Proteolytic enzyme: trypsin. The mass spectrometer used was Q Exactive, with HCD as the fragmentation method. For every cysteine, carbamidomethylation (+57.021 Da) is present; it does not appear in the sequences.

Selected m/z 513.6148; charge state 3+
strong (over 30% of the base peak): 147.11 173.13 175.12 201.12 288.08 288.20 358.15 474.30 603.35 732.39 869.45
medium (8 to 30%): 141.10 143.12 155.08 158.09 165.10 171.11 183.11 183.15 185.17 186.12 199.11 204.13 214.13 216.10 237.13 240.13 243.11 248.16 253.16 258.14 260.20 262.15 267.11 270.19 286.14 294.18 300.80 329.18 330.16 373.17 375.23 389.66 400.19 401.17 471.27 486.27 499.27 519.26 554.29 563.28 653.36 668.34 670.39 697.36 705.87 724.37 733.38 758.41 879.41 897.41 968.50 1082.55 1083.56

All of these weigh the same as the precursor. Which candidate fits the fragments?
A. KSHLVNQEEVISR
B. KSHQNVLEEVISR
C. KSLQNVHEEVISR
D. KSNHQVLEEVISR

Option C, KSLQNVHEEVISR. Matched ions (b and y): 7 for A, 7 for B, 11 for C and 7 for D.

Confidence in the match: 99%
Identified fragments:
y1-NH3+ 158.09
y1+ 175.12
b2-NH3+ 199.11
y2+ 262.15
internal SLQ 329.18
y3+ 375.23
y4+ 474.30
b5-NH3+ 554.29
y5+ 603.35
b6-NH3+ 653.36
b6+ 670.39
y12-NH3++ 697.36
y12++ 705.87
y6+ 732.39
y7+ 869.45
y8+ 968.50
y9+ 1082.55